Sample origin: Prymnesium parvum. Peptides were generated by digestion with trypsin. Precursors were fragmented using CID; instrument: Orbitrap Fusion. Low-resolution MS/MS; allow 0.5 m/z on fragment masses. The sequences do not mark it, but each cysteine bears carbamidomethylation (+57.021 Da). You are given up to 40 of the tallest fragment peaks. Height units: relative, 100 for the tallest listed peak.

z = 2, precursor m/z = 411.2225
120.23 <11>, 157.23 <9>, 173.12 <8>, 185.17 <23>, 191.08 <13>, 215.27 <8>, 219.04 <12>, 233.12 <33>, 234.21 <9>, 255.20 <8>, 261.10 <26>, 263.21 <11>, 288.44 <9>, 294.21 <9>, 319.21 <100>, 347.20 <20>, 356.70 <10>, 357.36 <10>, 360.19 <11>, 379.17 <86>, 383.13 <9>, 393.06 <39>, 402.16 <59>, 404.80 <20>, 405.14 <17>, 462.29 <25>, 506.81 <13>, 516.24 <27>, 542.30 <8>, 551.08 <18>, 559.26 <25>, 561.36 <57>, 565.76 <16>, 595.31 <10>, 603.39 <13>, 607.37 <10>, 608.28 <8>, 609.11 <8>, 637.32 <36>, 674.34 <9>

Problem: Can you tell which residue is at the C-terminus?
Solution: Lysine, K.

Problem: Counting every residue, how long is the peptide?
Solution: It has 7 residues.

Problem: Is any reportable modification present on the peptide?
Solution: Yes. Modification entry: oxidation on M1.

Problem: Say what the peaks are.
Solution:
a2 233.12
b2 261.10
y3 347.20
b3 360.19
prec-H2O++ 402.16
y4 462.29
y5 561.36
y6 674.34

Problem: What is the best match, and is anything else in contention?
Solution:
- M(ox)LVDLSK | near certain, 99%

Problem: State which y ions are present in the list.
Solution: y3, y4, y5 and y6.

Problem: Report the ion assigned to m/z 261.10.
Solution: m/z 261.10 is labelled b2, which refers to the first 2 residues (ML), charge 1+.

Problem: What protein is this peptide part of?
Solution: T-complex protein 1 subunit delta (AB1Y20_014636, A0AB34IE59), residues 98 to 104.

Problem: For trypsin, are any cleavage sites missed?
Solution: Missed cleavages: none.